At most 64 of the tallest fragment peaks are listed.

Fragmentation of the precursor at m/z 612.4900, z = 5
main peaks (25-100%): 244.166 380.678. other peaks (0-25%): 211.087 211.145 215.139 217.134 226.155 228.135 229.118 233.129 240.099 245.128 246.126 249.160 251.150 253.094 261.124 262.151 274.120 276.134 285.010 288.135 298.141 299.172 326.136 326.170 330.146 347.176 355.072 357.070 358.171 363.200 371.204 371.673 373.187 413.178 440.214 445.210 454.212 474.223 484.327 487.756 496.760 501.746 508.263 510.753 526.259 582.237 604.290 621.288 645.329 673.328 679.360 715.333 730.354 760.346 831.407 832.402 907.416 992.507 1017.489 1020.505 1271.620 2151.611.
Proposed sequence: VRDHHDFLPYSTEPFQ(deam)AWTGFYTSR, 70%; else VRDHHDFLPYSTEPFQAWTGFYTSR with an M+1 precursor, 30%
Source protein: Epididymis-specific alpha-mannosidase (MAN2B2, Q9Y2E5)
Taxon: Homo sapiens
Precursor neutral mass: 3057.414 Da
Marked peaks, assuming the first:
262.151 → y2
363.200 → y3
526.259 → y4
673.328 → y5
730.354 → y6
831.407 → y7
1017.489 → y8
371.204 → b3
508.263 → b4
645.329 → b5
760.346 → b6
380.678 → b6²⁺
907.416 → b7
454.212 → b7²⁺
1020.505 → b8
510.753 → b8²⁺
373.187 → b9³⁺
245.128 → y2-NH3
246.126 → b4-NH3²⁺
371.673 → b6-H2O²⁺
445.210 → b7-H2O²⁺
501.746 → b8-H2O²⁺
992.507 → a8
211.145 → internal LP
233.129 → internal PY-CO
253.094 → internal DH
261.124 → internal PY
288.135 → internal WT

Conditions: Sample species: Homo sapiens. Sample conditions: material: urinary exosomes. The proteins were cleaved with trypsin. The data were collected using HCD fragmentation.